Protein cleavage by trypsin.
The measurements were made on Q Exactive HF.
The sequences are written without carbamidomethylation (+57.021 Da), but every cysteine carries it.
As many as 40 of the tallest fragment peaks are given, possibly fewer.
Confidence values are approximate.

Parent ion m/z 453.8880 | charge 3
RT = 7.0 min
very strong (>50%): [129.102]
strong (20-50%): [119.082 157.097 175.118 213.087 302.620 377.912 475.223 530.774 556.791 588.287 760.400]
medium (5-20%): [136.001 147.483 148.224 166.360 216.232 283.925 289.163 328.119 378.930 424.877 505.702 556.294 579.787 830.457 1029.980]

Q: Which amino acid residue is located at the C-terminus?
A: R (arginine).

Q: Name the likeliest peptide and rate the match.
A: SPDTELNKGENR, probability 99%

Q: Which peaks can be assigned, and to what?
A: y1 175.12, y2 289.16, y4 475.22, y7 830.46, y9(2+) 530.77, y10(2+) 588.29, y11(3+) 424.88, a2 157.10